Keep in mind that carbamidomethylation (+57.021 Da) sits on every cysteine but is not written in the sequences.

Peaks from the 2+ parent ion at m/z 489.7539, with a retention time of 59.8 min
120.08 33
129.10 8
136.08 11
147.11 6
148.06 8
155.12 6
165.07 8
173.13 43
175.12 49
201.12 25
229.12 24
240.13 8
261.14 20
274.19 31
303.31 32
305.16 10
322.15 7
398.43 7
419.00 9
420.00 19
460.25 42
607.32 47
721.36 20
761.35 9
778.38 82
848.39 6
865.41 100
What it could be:
#1 LSGNFGEVR - 99%
Modified residues: none | Precursor error: +0.2 ppm | Explained intensity: 78% | Cleavages seen: 7 of 8 | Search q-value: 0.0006 | Order taken from the database: G6-E7
Fragment ions: 120.08: immonium F; 173.13: a2; 175.12: y1; 201.12: b2; 229.12: int EV; 240.13: b3-H2O; 274.19: y2; 460.25: y4; 607.32: y5; 721.36: y6; 761.35: y7-NH3; 778.38: y7; 848.39: y8-NH3; 865.41: y8

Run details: Digestion of the proteins employed trypsin. Spectra from Q Exactive HF.